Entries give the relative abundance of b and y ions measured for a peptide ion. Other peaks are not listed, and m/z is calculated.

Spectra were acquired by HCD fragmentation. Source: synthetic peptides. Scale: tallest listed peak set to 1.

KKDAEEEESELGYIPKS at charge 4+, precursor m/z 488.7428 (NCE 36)
106.050 (0.040) y(1)+
129.102 (0.390) b(2)++
166.102 (0.020) y(3)++
222.644 (0.020) y(4)++
234.145 (0.130) y(2)+
257.197 (0.020) b(2)+
304.176 (0.020) y(5)++
331.198 (1.000) y(3)+
372.224 (0.010) b(3)+
389.229 (0.010) y(7)++
415.698 (0.030) b(7)++
443.261 (0.020) b(4)+
444.282 (0.190) y(4)+
480.219 (0.060) b(8)++
523.735 (0.120) b(9)++
572.304 (0.040) b(5)+
588.257 (0.200) b(10)++
607.345 (0.050) y(5)+
644.799 (0.010) b(11)++
664.366 (0.160) y(6)+
673.310 (0.060) b(12)++
701.346 (0.040) b(6)+
754.841 (0.010) b(13)++
777.451 (0.020) y(7)+
830.389 (0.030) b(7)+
959.432 (0.040) b(8)+
1046.464 (0.020) b(9)+
1175.506 (0.010) b(10)+

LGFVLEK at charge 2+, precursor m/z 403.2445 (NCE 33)
147.113 (0.360) y(1)+
171.113 (0.260) b(2)+
276.155 (0.480) y(2)+
318.181 (0.100) b(3)+
389.239 (0.790) y(3)+
417.250 (0.160) b(4)+
488.308 (0.360) y(4)+
635.376 (0.270) y(5)+
692.398 (1.000) y(6)+

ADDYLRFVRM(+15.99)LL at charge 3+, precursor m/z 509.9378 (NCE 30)
132.102 (0.040) y(1)+
187.071 (0.240) b(2)+
245.186 (0.020) y(2)+
302.098 (0.070) b(3)+
475.784 (0.050) y(7)++
532.326 (0.150) y(8)++
613.858 (0.300) y(9)++
642.314 (0.030) b(10)++
671.371 (1.000) y(10)++
698.856 (0.040) b(11)++
728.884 (0.840) y(11)++
794.459 (0.020) y(6)+

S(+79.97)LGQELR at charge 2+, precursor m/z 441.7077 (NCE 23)
175.119 (0.070) y(1)+
273.156 (0.080) y(4)++
281.090 (0.070) b(2)+
288.203 (0.130) y(2)+
301.666 (0.060) y(5)++
338.111 (0.020) b(3)+
358.208 (0.030) y(6)++
417.246 (0.150) y(3)+
545.304 (1.000) y(4)+
602.326 (0.910) y(5)+
715.410 (0.100) y(6)+

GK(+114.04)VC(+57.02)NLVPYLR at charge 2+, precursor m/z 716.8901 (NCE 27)
175.119 (0.050) y(1)+
288.203 (0.030) y(2)+
300.167 (0.160) b(2)+
399.235 (0.120) b(3)+
548.319 (1.000) y(4)+
559.266 (0.030) b(4)+
647.388 (0.180) y(5)+
673.309 (0.020) b(5)+
688.379 (0.110) y(10)++
760.472 (0.100) y(6)+
786.393 (0.110) b(6)+
874.515 (0.140) y(7)+
885.461 (0.440) b(7)+
1034.545 (0.380) y(8)+
1133.614 (0.350) y(9)+
1145.577 (0.020) b(9)+